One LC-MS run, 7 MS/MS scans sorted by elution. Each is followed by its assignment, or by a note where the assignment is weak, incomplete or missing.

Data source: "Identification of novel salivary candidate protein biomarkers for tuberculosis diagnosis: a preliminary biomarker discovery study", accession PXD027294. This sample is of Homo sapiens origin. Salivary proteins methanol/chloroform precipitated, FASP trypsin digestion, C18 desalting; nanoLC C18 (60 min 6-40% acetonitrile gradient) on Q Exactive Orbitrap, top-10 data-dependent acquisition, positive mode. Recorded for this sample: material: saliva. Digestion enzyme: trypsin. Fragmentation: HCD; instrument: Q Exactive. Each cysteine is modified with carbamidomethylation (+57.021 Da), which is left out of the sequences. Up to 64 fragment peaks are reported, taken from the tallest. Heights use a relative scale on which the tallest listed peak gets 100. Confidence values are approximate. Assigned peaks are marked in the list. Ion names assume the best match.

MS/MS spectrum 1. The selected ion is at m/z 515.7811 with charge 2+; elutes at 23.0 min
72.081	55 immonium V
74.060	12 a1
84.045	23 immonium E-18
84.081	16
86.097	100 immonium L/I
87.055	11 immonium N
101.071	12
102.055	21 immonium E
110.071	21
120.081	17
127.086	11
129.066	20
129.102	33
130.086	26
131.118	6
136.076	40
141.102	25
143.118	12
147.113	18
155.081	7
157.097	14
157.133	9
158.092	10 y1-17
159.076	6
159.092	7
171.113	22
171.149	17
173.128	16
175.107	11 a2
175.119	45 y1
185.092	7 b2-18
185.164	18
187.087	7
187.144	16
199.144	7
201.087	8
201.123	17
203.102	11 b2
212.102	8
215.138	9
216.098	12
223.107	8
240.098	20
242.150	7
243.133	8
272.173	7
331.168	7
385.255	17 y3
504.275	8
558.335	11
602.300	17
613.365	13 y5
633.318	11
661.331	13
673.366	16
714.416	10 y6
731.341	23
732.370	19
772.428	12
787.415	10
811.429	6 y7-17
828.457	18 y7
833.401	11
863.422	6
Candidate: TTNTVEPLR (0.85)
Mods: none
Matched intensity: 36%
Organism: Homo sapiens
Order not fixed by the main ion series: V5-E6, P7-L8

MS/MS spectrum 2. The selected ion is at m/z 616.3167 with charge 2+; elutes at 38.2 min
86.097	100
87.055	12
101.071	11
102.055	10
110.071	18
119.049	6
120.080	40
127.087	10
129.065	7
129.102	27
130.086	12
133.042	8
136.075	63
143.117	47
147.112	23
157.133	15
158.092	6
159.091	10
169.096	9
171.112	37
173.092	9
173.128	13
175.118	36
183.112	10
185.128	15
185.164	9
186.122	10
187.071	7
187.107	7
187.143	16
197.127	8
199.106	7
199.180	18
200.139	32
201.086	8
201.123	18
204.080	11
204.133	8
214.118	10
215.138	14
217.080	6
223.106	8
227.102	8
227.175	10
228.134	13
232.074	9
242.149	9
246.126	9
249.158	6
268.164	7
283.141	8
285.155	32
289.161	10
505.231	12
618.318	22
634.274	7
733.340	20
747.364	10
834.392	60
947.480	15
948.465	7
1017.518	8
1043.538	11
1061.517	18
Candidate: no peptide assigned

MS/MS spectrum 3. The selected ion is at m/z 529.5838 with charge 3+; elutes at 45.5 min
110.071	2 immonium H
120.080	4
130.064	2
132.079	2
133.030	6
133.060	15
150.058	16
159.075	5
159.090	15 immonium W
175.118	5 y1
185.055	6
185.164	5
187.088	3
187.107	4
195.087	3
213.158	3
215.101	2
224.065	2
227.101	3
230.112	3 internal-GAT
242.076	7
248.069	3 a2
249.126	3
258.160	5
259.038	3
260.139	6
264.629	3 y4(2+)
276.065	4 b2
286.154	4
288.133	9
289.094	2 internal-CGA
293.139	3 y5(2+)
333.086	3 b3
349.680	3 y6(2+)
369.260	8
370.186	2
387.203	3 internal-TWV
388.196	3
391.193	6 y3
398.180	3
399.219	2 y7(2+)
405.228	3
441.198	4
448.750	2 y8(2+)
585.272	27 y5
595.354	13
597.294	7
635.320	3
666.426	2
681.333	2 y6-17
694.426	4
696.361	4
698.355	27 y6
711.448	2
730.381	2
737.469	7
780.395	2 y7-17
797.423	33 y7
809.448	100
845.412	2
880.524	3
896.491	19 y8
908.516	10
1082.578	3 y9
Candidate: DCGATWVVLGHSER (0.99)
Mods: only the fixed ones
Matched intensity: 37%
Organism: Homo sapiens
Order not fixed by the main ion series: D1-C2, A4-T5, S12-E13

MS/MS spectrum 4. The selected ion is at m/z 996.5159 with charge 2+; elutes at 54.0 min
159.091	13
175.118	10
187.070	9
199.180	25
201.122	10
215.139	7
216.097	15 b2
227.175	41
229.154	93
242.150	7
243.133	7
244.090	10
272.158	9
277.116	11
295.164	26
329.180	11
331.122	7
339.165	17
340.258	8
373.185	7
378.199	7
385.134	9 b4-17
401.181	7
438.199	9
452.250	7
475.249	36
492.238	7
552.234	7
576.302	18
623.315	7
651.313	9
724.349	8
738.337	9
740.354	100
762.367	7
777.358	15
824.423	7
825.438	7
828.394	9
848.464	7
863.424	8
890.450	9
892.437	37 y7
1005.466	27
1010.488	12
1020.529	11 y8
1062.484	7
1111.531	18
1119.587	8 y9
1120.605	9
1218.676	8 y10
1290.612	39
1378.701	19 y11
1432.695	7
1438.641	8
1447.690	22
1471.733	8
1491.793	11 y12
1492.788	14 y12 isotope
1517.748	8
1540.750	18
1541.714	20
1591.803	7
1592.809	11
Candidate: TNEGVLCVVKPLNYEEK (0.90)
Mods: only the fixed ones
Matched intensity: 13%
Organism: Homo sapiens
Order not fixed by the main ion series: T1-N2, E3-V5, P11-K17

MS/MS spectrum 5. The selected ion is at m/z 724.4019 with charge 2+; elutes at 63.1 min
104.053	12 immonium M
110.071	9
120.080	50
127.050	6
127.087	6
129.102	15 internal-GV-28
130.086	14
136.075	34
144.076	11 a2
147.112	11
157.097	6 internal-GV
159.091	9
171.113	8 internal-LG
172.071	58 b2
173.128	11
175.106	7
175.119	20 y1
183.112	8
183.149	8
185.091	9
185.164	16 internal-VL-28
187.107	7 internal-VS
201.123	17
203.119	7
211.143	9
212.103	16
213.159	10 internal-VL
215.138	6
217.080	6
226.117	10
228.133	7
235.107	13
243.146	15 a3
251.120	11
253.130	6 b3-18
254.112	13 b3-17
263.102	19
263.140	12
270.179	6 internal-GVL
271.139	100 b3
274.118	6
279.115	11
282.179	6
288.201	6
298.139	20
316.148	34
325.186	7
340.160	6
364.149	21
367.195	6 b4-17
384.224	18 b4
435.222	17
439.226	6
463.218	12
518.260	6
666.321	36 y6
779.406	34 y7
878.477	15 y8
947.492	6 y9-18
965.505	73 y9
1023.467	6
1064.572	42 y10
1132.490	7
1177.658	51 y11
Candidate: NGVLVSVLGTTTMR (0.99)
Mods: none
Matched intensity: 55%
Organism: Homo sapiens
Order not fixed by the main ion series: N1-G2, G9-M13

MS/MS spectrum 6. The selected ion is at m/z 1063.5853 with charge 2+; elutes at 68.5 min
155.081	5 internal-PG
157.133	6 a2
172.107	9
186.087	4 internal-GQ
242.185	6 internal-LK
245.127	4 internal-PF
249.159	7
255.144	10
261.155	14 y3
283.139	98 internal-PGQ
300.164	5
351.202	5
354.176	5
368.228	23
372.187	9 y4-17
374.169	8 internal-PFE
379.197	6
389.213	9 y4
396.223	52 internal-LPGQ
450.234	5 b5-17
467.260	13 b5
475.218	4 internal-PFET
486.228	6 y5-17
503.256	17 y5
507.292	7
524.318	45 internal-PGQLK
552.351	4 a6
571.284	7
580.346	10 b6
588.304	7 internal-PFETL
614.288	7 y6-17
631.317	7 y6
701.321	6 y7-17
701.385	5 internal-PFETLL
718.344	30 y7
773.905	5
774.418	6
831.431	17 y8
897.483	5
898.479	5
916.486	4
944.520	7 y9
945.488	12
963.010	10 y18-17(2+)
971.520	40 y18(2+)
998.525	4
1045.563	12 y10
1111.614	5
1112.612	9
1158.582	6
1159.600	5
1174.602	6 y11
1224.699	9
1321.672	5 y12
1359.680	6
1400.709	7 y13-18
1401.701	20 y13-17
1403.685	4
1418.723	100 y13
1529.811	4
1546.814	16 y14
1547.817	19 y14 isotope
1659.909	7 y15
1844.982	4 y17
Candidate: ALPGQLKPFETLLSQNQGGK (0.99)
Mods: none
Matched intensity: 79%
Organism: Homo sapiens
Order not fixed by the main ion series: A1-L2, G4-Q5, G18-K20

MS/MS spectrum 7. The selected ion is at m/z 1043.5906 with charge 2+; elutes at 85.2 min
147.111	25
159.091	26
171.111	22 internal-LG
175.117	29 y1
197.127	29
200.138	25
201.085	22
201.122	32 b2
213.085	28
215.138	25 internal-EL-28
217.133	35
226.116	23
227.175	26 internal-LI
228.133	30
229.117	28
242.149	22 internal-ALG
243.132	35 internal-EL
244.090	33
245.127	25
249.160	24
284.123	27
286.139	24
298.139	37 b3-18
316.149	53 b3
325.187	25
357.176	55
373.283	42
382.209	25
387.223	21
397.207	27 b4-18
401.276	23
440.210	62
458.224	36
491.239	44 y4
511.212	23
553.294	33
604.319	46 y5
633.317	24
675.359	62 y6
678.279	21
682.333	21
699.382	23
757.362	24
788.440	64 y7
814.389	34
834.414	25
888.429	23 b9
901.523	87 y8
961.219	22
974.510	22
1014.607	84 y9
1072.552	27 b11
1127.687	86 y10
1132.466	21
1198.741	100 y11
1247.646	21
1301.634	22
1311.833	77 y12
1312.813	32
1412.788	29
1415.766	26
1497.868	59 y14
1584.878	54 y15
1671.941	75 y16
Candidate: LSDVSSGELALIILALGVCR (0.90)
Mods: only the fixed ones
Matched intensity: 52%
Organism: Homo sapiens
Order not fixed by the main ion series: L1-S2, G7-E8, G17-C19